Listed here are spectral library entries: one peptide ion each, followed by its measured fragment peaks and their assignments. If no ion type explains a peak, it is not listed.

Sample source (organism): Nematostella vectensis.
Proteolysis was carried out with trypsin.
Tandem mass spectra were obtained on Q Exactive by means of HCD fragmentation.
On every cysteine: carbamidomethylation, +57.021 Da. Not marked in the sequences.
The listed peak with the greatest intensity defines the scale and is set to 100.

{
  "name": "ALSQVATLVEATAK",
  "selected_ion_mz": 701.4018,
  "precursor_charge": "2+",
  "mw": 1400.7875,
  "ms2": {"101.071": [7, "Imm-Q"], "129.102": [100, "y1-H2O"], "130.087": [15, "y1-NH3"], "147.113": [28, "y1"], "157.133": [45, "a2"], "185.129": [41, "b2"], "254.148": [3, "b3-H2O"], "297.154": [4, "int. SQV-H2O"], "315.167": [14, "int. SQV"], "319.198": [8, "y3"], "372.226": [3, "y4-H2O"], "382.208": [14, "b4-H2O"], "386.202": [8, "int. SQVA"], "390.234": [10, "y4"], "400.224": [9, "b4"], "499.287": [10, "b5"], "519.277": [13, "y5"], "556.817": [4, "y11-H2O(2+)"], "600.338": [4, "y6-H2O"], "618.346": [19, "y6"], "731.433": [15, "y7"], "832.475": [30, "y8"], "886.481": [50, "y9-NH3"], "903.514": [78, "y9"], "1002.581": [48, "y10"], "1113.607": [3, "y11-NH3"], "1130.633": [4, "y11"], "1217.665": [10, "y12"], "1218.669": [11, "y12 iso1"]}
}
Posterior probability: 0.99